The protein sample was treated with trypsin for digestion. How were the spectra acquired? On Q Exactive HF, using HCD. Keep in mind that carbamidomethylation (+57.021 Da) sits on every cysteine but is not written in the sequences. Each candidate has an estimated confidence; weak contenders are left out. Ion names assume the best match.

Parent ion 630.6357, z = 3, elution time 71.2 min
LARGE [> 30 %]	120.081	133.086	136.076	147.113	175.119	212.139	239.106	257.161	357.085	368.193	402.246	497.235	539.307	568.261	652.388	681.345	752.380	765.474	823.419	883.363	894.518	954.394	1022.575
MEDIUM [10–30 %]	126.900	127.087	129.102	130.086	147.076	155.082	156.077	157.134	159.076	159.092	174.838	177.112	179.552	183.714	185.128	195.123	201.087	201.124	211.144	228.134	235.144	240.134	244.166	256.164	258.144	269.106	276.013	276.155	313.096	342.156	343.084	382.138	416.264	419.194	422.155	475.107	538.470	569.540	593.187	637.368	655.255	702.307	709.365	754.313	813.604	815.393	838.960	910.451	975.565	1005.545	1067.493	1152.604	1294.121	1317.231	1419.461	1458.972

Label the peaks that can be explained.
147.113 [y(1)]; 276.155 [y(2)]; 568.261 [y(4)]; 681.345 [y(5)]; 752.380 [y(6)]; 823.419 [y(7)]; 655.255 [b(5)]; 754.313 [b(6)]; 883.363 [b(7)]; 954.394 [b(8)]; 1067.493 [b(9)]; 129.102 [y(1)-H2O]; 130.086 [y(1)-NH3]; 258.144 [y(2)-H2O]; 256.164 [int ALA]; 382.138 [int HED]; 422.155 [int YEE]; 136.076 [Y immonium]

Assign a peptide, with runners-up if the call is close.
1. LCHEDVEALAAIYEEK (confidence 99%)

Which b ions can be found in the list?
b5, b6, b7, b8 and b9.

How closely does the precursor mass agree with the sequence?
Using the theoretical m/z of 630.6365, one obtains an error of -1.3 ppm.

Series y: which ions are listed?
y1, y2, y4, y5, y6 and y7.

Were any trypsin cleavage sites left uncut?
It has none.